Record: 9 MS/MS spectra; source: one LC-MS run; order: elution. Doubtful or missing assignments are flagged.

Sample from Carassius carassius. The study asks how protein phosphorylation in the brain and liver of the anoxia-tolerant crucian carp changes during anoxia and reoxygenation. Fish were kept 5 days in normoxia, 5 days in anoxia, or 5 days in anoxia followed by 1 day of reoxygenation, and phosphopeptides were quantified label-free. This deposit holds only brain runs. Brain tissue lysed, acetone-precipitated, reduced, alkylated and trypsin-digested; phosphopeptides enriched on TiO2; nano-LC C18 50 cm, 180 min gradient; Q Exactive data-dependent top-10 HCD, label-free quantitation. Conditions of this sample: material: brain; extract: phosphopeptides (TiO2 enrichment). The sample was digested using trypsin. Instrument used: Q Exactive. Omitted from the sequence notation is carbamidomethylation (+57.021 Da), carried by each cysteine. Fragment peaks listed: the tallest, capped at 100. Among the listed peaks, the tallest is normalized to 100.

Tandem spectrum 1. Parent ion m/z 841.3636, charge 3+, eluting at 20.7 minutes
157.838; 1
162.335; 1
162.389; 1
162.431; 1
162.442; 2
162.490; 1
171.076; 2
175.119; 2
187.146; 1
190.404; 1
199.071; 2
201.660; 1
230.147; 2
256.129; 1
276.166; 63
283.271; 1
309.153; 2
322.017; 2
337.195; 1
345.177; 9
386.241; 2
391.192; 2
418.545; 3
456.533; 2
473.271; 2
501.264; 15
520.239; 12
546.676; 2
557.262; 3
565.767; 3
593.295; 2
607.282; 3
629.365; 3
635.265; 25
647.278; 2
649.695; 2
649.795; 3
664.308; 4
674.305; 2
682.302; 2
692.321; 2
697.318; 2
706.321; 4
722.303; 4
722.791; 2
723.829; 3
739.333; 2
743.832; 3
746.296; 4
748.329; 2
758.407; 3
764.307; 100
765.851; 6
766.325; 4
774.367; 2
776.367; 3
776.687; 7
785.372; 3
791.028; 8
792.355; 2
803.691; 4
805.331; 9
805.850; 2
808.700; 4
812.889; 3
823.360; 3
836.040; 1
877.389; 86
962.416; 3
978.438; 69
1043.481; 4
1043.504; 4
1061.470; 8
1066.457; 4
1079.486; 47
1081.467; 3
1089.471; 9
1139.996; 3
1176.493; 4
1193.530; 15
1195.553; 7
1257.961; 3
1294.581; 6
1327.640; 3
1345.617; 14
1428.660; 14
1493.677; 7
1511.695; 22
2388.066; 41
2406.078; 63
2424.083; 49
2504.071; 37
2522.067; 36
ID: KTDGVKESSES(+79.97)TNTTIEDEDTR - 0.40 / KTDGVKES(+79.97)SESTNTTIEDEDTR - 0.35 / KTDGVKESS(+79.97)ESTNTTIEDEDTR - 0.25
The peaks do not settle the modification site.
Fragment annotation for the leading candidate: y1 175.119 | y2 276.166 | y3 391.192 | y4 520.239 | y5 635.265 | y6 764.307 | y7 877.389 | y8 978.438 | y9 1079.486 | y10 1193.530 | y11 1294.581 | y19^2 1089.471 | b2 230.147 | b3 345.177 | b5 501.264 | b6 629.365 | b7 758.407 | b13^2 722.303 | b15^2 823.360 | b19^2 1066.457 | y6-H2O 746.296 | y9-H2O 1061.470 | y10-NH3 1176.493 | y12-H3PO4^2 682.302 | y12-NH3^2 722.791 | y17-H3PO4^2 962.416 | b10-H2O 1043.504 | b11-H3PO4^2 565.767 | b13-H3PO4 1345.617 | b14-H3PO4^2 723.829 | b15-H3PO4^2 774.367 | a5 473.271 | prec-H3PO4^3 808.700 | prec 2522.067

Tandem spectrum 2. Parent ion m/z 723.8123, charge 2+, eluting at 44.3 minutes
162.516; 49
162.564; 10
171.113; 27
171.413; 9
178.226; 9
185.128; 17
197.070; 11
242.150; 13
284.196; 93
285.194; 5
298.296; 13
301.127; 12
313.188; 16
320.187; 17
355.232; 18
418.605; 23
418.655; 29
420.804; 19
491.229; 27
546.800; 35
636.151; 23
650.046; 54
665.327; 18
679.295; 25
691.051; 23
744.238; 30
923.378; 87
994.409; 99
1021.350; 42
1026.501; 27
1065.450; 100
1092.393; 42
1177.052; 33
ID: GILAADESTGS(+79.97)M(+15.99)AK - 0.65 / GILAADES(+79.97)TGSM(+15.99)AK - 0.15 / GILAADEST(+79.97)GSM(+15.99)AK - 0.05
The peaks do not settle the modification site.
Fragment annotation for the leading candidate: y9 1021.350 | y10 1092.393 | b2 171.113 | b3 284.196 | b4 355.232 | y5-H3PO4 491.229 | y9-H3PO4 923.378 | y10-H3PO4 994.409 | y11-H3PO4 1065.450 | LA internal 185.128

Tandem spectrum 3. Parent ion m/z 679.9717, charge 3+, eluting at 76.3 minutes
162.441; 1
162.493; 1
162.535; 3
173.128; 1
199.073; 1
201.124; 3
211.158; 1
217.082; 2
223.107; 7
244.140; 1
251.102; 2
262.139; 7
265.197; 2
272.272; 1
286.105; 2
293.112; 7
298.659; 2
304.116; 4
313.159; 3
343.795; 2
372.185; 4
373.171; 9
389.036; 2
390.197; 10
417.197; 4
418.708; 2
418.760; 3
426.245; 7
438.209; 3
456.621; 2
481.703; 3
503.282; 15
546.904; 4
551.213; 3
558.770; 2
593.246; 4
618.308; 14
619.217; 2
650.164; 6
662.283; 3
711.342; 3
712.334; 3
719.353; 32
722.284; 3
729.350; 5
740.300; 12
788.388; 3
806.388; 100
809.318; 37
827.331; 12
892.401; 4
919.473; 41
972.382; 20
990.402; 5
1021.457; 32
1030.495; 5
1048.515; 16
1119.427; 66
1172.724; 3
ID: SRS(+79.97)LSESYELSTDLQDK - 0.95
Molecular formula: C81H133N22O37P; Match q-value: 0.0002
Fragment annotation: y2 262.139 | y3 390.197 | y4 503.282 | y5 618.308 | y6 719.353 | y7 806.388 | y8 919.473 | y9 1048.515 | b2 244.140 | b6 740.300 | b7 827.331 | b9 1119.427 | y3-H2O 372.185 | y3-NH3 373.171 | y9-H2O 1030.495 | b3-H3PO4 313.159 | b4-H3PO4 426.245 | b5-H2O 593.246 | b6-H2O 722.284 | b7-H3PO4 729.350 | b7-H2O 809.318 | b8-H2O 972.382 | b9-H3PO4 1021.457 | b9-H2O^2 551.213 | LS-CO internal 173.128 | SE-H2O internal 199.073 | LS internal 201.124 | SE internal 217.082 | SY-CO internal 223.107 | SY internal 251.102 | SES-H2O internal 286.105 | YE internal 293.112 | SES internal 304.116 | LSES internal 417.197

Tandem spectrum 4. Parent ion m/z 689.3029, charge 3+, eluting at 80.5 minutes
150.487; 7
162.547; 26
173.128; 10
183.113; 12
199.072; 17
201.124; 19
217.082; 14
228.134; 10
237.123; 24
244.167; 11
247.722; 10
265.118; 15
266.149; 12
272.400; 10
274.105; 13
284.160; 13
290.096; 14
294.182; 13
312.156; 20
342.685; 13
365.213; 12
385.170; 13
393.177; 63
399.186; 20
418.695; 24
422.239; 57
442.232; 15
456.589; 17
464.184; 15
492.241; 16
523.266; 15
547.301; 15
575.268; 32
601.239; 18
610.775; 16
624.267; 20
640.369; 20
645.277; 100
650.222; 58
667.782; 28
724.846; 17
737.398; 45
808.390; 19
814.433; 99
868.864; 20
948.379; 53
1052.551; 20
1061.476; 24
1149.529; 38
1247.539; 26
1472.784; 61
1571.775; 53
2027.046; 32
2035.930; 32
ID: ESISDSLSGELSTDPHS(+79.97)PK - 0.90
Molecular formula: C82H133N22O38P; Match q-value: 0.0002
Fragment annotation: y2 244.167 | y5 645.277 | y8 948.379 | y9 1061.476 | y11 1247.539 | y11^2 624.267 | y12^2 667.782 | y16^2 868.864 | b2 217.082 | y5-H3PO4 547.301 | b2-H2O 199.072 | b3-H2O 312.156 | b4-H2O 399.186 | b6-H2O 601.239 | SGE internal 274.105 | SDS internal 290.096

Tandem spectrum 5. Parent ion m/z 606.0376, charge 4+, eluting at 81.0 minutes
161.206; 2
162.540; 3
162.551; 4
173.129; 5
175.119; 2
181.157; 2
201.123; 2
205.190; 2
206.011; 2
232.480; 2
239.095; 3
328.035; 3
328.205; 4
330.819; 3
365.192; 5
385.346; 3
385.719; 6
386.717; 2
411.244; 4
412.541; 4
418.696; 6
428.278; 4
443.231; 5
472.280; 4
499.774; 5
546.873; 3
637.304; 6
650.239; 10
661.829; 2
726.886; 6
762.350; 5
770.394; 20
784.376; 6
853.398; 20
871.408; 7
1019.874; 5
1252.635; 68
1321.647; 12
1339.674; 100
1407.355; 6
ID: NLHQSGFSLS(+79.97)GSQIDDNIPRR - 0.50 / NLHQSGFSLSGS(+79.97)QIDDNIPRR - 0.45
The peaks do not settle the modification site.
Fragment annotation for the leading candidate: y1 175.119 | y3 428.278 | y5^2 328.205 | y6^2 385.719 | y7^2 443.231 | y8^2 499.774 | b3 365.192 | b6 637.304 | b7 784.376 | b8 871.408 | y3-NH3 411.244 | y11-H2O 1252.635 | y12-H3PO4 1339.674 | y13-H3PO4^2 726.886 | y14-H3PO4^2 770.394 | b8-H2O 853.398 | SL-CO internal 173.129 | SL internal 201.123

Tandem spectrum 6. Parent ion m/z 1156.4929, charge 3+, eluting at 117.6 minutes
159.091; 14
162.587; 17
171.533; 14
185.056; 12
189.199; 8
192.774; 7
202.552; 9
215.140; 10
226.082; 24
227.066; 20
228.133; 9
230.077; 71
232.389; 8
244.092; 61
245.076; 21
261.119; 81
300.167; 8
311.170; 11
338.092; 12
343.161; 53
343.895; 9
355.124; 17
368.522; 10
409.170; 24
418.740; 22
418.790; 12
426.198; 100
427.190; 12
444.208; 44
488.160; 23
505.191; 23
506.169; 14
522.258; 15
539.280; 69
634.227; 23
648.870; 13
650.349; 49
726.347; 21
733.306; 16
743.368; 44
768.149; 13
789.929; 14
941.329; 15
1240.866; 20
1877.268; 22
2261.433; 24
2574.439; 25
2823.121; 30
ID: DNLTLWTSDM(+15.99)QGDGEEQNKEALQDVEDENQ - 0.90
Molecular formula: C140H215N39O62S; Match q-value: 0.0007
Fragment annotation: y2 261.119 | y4 505.191 | y5 634.227 | y6 733.306 | b2 230.077 | b3 343.161 | b4 444.208 | b6 743.368 | y2-NH3 244.092 | y4-NH3 488.160 | b4-H2O 426.198 | b4-NH3 427.190 | b5-H2O 539.280 | b6-NH3 726.347 | LT internal 215.140 | ED-H2O internal 227.066 | NL internal 228.133 | ED internal 245.076 | LW internal 300.167 | immonium W 159.091

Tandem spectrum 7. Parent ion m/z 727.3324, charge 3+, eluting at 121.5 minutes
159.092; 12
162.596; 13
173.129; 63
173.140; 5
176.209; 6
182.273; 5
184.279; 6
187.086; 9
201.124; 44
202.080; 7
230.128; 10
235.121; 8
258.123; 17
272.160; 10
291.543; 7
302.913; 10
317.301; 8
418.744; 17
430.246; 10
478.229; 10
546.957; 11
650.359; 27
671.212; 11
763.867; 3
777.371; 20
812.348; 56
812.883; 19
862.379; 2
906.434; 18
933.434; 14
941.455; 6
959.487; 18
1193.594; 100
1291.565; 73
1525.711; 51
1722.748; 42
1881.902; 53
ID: TVAWVSNMPHLS(+79.97)ADIESSR - 0.90
Molecular formula: C90H143N26O33PS; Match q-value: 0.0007
Fragment annotation: y4 478.229 | y7 777.371 | y11 1291.565 | y14^2 812.348 | y15 1722.748 | b2 201.124 | b3 272.160 | y9-H3PO4 959.487 | y11-H3PO4 1193.594 | y14-H3PO4 1525.711 | y15-H3PO4^2 812.883 | y17-H3PO4 1881.902 | y17-H3PO4^2 941.455 | a2 173.129 | SN internal 202.080 | AW-CO internal 230.128 | PH internal 235.121 | AW internal 258.123 | immonium W 159.092

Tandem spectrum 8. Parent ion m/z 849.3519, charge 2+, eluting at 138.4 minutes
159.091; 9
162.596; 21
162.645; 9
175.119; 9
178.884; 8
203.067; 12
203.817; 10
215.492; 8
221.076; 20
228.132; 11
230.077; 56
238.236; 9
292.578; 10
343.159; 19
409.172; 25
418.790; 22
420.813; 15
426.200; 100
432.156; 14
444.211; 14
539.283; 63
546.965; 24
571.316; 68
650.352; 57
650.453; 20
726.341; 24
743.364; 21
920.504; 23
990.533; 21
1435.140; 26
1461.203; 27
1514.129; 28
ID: DNLTLWTSDMQGDDS - 0.90
Molecular formula: C69H104N18O30S; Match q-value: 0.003
Fragment annotation: y2 221.076 | b2 230.077 | b3 343.159 | b4 444.211 | b6 743.364 | y2-H2O 203.067 | b4-H2O 426.200 | b5-H2O 539.283 | b6-NH3 726.341 | NL internal 228.132 | DMQG internal 432.156 | immonium W 159.091

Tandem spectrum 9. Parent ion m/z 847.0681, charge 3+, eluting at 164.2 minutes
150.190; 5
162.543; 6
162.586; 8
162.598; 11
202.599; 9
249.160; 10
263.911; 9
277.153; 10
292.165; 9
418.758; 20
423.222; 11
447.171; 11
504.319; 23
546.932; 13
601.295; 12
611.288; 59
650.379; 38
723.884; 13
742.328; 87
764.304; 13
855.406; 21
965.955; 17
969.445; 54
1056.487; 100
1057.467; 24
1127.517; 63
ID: IYKVPS(+79.97)TETEALASNLMGMFEK - 0.45 / IYKVPSTET(+79.97)EALASNLMGMFEK - 0.25 / IYKVPST(+79.97)ETEALASNLMGMFEK - 0.20
The peaks do not settle the modification site.
Fragment annotation for the leading candidate: y3 423.222 | y5 611.288 | y6 742.328 | y7 855.406 | y8 969.445 | y9 1056.487 | y10 1127.517 | b2 277.153 | b4 504.319 | a2 249.160 | YK internal 292.165